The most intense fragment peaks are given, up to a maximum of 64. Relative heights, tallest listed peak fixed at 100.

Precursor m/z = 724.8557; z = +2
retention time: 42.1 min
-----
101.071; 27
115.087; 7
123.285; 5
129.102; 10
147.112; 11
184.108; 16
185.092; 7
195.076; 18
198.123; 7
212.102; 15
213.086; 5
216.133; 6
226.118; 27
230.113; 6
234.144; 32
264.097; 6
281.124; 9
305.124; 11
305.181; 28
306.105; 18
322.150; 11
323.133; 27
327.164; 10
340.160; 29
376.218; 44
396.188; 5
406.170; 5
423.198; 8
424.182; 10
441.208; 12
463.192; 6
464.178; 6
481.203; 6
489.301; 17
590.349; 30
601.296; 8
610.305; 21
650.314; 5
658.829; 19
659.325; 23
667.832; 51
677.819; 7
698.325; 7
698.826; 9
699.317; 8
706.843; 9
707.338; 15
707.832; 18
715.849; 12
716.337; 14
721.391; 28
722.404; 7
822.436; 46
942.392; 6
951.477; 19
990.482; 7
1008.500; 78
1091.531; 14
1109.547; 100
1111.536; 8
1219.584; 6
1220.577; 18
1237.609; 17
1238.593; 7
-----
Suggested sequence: NPQTGETMTIAASK
How sure: 0.99
Mods: none
Error: -0.6 ppm
Taxon: Blautia producta
Measured neutral mass: 1447.697 Da
Residues whose order the peaks leave open: none
Fragment annotation: 101.071 [imm(Q)], 129.102 [y1-H2O], 147.112 [y1], 184.108 [a2], 195.076 [b2-NH3], 198.123 [int(PQ-CO)], 212.102 [b2], 216.133 [y2-H2O], 226.118 [int(PQ)], 230.113 [int(QT)], 234.144 [y2], 305.181 [y3], 322.150 [b3-H2O], 323.133 [b3-NH3], 327.164 [int(PQT)], 340.160 [b3], 376.218 [y4], 423.198 [b4-H2O], 424.182 [b4-NH3], 441.208 [b4], 481.203 [b5-NH3], 489.301 [y5], 590.349 [y6], 610.305 [y12-H2O++], 658.829 [y13-H2O++], 659.325 [y13-NH3++], 667.832 [y13++], 715.849 [prec-H2O++], 716.337 [prec-NH3++], 721.391 [y7], 822.436 [y8], 942.392 [b9-H2O], 951.477 [y9], 990.482 [y10-H2O], 1008.500 [y10], 1091.531 [y11-H2O], 1109.547 [y11], 1219.584 [y12-H2O], 1220.577 [y12-NH3], 1237.609 [y12]

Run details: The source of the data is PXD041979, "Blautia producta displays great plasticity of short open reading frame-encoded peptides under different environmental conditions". The sample was taken from Blautia producta ATCC 27340 = DSM 2950. Recorded for this sample: strain: DSM 2950; genome: CP039126; material: cells; time: exponential phase; medium: YCFA; extract: low-molecular-weight fraction, basic depletion (ACN/TEAB). Cleavage enzyme: trypsin. Frag. method: HCD.